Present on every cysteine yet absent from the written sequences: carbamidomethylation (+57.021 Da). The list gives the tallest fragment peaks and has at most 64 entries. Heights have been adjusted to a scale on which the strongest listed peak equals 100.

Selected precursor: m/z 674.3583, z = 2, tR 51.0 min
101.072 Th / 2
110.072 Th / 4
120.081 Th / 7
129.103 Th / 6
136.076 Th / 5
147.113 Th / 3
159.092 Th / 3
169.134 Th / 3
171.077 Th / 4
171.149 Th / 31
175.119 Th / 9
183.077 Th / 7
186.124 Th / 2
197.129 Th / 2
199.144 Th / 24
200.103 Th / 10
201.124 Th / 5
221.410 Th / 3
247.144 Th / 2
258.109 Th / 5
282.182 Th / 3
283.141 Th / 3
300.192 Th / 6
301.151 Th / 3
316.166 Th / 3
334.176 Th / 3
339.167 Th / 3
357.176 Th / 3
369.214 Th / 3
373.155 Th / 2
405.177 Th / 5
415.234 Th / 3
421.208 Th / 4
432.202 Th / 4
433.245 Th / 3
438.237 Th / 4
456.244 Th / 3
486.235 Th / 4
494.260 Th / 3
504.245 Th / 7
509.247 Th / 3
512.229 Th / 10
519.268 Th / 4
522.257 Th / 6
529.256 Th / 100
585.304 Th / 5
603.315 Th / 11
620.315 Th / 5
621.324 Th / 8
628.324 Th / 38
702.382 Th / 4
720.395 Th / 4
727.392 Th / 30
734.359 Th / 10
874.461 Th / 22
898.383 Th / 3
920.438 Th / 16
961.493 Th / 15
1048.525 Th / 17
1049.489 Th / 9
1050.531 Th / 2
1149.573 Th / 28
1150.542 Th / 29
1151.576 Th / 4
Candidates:
1. VVTSSFVVPPCR 99%
Elemental formula: C60H98N16O17S | Calculated mass: 1346.7017 Da | Precursor error: +0.3 ppm | Intensity explained: 68% | Source protein: Uroplakin-2 (UPK2, O00526) | Location: 70-81 | Protein's organism: Homo sapiens | Precursor neutral mass: 1346.702 Da | Residues whose order the peaks leave open: P10-C11
Ions assigned: y1 +R = 175.119, y3 +PC = 432.202, y4 +P = 529.256, y5 +V = 628.324, y6 +V = 727.392, y7 +F = 874.461, y8 +S = 961.493, y9 +S = 1048.525, y10 +T = 1149.573, b2 +VV = 199.144, b3 +T = 300.192, b6 +SSF = 621.324, b7 +V = 720.395, y4-17 = 512.229, b3-18 = 282.182, b4-18 = 369.214, b5-18 = 456.244, b6-18 = 603.315, b7-18 = 702.382, a2 = 171.149, internal VP-28 = 169.134, internal VP = 197.129, internal VT = 201.124, internal FV = 247.144, internal SFV-18 = 316.166, internal SFV = 334.176, internal SSFV = 421.208, internal SFVV = 433.245, F immonium = 120.081

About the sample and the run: The sample was sourced from Homo sapiens. Digested with trypsin. Ions fragmented via HCD.